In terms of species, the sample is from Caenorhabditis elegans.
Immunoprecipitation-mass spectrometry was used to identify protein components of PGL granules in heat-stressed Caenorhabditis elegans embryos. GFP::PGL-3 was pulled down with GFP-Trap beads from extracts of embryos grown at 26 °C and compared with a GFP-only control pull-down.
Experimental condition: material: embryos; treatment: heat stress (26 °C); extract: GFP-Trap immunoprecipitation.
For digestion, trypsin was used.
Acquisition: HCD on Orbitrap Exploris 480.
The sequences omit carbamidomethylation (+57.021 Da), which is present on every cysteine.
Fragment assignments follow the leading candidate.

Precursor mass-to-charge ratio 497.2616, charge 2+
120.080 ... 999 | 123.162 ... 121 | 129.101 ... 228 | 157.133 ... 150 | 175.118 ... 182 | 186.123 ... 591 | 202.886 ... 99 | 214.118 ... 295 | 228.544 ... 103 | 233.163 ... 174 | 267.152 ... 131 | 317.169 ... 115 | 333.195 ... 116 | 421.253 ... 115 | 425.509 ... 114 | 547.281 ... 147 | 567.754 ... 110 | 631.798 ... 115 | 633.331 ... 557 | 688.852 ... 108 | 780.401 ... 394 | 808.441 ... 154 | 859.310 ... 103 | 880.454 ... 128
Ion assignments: 175.12 y1 +R, 421.25 y3 +FV, 633.33 y5 +PD, 317.17 y5²⁺, 780.40 y6 +F, 214.12 b2 +NV, 186.12 a2, 120.08 imm F
Matches:
1) NVFPDFVR [95%]
PTMs: none | Precursor mass error: +0.7 ppm | Backbone bonds with an ion: 4 of 7 | Source protein: SOSS complex subunit A homolog (ints-3, W6RQY9) | Protein's organism: Caenorhabditis elegans